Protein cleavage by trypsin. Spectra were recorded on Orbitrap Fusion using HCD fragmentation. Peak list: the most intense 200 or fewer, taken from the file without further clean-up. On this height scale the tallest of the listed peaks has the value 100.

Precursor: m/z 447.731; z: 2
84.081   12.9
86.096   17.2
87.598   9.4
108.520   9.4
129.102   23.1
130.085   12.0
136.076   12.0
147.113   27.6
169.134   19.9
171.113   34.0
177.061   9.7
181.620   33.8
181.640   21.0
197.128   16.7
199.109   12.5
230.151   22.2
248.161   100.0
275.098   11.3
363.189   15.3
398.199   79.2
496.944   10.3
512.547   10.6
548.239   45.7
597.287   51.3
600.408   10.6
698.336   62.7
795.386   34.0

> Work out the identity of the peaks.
[(84.081, "imm(K-NH3)"), (129.102, "y1-H2O"), (130.085, "y1-NH3"), (147.113, "y1"), (169.134, "a2"), (171.113, "PT-CO internal"), (197.128, "b2"), (199.109, "PT internal"), (230.151, "y2-H2O"), (248.161, "y2"), (363.189, "y3"), (398.199, "y7²⁺"), (548.239, "PTSFD internal"), (597.287, "y5"), (698.336, "y6"), (795.386, "y7")]

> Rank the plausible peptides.
* VPTSFDTK | high

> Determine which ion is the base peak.
The identity of the m/z 248.161 peak is y2: the last 2 residues (TK), charge 1+.

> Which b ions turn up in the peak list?
b2.

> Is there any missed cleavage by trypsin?
No missed cleavages.

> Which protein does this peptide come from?
non-specific serine/threonine protein kinase (At1g66940, A0A1P8AVN7), residues 173 to 180; the same sequence is also encoded elsewhere (other genes: 4).